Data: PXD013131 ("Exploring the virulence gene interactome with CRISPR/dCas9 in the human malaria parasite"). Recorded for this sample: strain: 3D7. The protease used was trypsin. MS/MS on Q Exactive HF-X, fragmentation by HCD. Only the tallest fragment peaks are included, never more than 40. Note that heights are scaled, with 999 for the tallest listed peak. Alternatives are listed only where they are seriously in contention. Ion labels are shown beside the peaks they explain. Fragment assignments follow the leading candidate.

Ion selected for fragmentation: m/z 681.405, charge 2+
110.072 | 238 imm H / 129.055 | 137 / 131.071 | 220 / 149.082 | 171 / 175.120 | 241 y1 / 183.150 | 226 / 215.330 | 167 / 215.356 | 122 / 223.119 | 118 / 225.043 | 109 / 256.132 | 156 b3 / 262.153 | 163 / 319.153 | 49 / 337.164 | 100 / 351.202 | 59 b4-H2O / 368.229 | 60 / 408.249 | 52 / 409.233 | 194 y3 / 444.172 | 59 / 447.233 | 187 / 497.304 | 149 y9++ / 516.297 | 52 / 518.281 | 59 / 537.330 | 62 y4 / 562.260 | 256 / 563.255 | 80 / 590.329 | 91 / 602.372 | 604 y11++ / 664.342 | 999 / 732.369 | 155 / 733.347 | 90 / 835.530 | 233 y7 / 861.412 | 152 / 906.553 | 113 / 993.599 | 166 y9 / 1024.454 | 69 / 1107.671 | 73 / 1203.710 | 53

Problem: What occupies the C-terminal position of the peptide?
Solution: Arginine, R.

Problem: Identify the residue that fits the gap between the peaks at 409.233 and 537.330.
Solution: The step is 128.097; lysine (K) has residue mass 128.095 and matches it.

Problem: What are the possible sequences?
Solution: SAPISAGIKKPHR, probability 99%

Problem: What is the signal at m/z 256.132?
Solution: The peak at m/z 256.132 comes from b3, that is, the first 3 residues (SAP), charge 1+.

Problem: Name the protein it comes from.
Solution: Histone H3 (PF3D7_0610400, C6KSV0), residues 29 to 41.

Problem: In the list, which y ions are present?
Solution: y1, y3, y4, y7, y9 and y11.

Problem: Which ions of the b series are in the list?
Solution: b3.